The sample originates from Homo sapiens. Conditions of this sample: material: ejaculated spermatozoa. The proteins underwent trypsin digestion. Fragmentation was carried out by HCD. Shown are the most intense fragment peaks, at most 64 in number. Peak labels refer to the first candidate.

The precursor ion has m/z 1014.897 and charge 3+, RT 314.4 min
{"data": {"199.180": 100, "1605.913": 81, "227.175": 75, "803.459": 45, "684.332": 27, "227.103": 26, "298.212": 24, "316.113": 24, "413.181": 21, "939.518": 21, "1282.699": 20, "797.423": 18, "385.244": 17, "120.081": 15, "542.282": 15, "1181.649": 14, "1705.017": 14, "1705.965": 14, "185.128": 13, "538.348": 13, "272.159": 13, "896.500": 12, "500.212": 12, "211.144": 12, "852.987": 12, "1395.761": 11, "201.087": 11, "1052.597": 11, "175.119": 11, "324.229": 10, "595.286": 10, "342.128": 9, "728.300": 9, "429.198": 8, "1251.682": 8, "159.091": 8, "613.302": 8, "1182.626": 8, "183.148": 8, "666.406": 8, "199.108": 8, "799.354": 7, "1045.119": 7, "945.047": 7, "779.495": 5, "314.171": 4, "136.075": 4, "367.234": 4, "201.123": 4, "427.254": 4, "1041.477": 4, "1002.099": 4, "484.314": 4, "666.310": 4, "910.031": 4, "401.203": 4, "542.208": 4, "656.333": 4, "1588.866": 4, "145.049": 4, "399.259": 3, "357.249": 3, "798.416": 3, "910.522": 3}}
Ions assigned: 159.091 [imm. W] | 175.119 [y1] | 183.148 [internal PL-CO] | 185.128 [internal IA] | 199.108 [internal PE-CO] | 199.180 [a2] | 201.087 [internal AE] | 201.123 [internal SL] | 211.144 [internal PL] | 227.103 [internal PE] | 227.175 [b2] | 272.159 [internal SLA] | 298.212 [b3] | 314.171 [internal IAE] | 316.113 [internal AED] | 324.229 [internal PLL] | 342.128 [internal EDP] | 385.244 [internal SLAI] | 399.259 [a4] | 413.181 [internal PEW] | 427.254 [b4] | 429.198 [internal IAED] | 500.212 [internal PEWS] | 538.348 [y4] | 542.282 [b5] | 666.406 [y5] | 684.332 [internal PEWSLA] | 779.495 [y6] | 803.459 [y13(2+)] | 852.987 [y14(2+)] | 939.518 [y7] | 945.047 [y16(2+)] | 1041.477 [b9] | 1045.119 [y18(2+)] | 1052.597 [y8] | 1181.649 [y9] | 1282.699 [y10] | 1395.761 [y11] | 1588.866 [y13-NH3] | 1605.913 [y13] | 1705.017 [y14]
Interpretation: IIAEDPEWSLAIVPLLTELC[Carbamidomethyl]IQHIIR, high, 99%
Modifications: carbamidomethylation on C20
Matched intensity: 82%
From protein: Dynein regulatory complex subunit 5 (TCTE1, Q5JU00)
Position in protein: 64-89
Neutral mass: 3041.669 Da
Order taken from the database: P6-W8, A11-I12, P14-L15, H23-I25